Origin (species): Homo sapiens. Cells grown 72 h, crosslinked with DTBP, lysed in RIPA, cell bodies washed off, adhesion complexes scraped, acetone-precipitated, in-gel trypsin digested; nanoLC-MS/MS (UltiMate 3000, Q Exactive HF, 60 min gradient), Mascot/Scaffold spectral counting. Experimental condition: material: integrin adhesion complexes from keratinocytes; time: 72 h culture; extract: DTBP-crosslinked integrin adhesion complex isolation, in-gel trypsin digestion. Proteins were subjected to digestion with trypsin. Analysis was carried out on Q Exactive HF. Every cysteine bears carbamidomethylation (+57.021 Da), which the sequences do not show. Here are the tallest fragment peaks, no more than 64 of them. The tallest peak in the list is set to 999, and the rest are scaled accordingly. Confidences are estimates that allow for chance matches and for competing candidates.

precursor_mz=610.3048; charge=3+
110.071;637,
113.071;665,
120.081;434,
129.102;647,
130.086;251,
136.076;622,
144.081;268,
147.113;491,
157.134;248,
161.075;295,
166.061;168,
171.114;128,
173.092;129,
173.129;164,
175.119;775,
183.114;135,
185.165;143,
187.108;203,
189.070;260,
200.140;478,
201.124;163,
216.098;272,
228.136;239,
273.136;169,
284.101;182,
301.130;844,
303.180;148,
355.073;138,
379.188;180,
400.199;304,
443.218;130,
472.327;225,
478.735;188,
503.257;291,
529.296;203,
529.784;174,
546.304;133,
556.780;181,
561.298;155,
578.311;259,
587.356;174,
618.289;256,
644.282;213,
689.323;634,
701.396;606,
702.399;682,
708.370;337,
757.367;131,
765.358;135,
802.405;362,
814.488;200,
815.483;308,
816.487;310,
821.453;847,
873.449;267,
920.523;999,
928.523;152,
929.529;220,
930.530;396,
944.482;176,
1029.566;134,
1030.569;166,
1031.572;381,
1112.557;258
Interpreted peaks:
| m/z | ion |
|---|---|
| 175.12 | y1 +R |
| 303.18 | y2 +Q |
| 503.26 | y4 +AE |
| 618.29 | y5 +D |
| 689.32 | y6 +A |
| 802.41 | y7 +I |
| 873.45 | y8 +A |
| 944.48 | y9 +A |
| 171.11 | b1 +[Acetyl]-K |
| 644.28 | b5 |
| 757.37 | b6 +L |
| 379.19 | b6^2 |
| 443.22 | b7^2 +Q |
| 478.74 | b8^2 +A |
| 301.13 | y5-17^2 |
Top candidate: [Acetyl]-KQCANLQAAIADAEQR
Confidence: low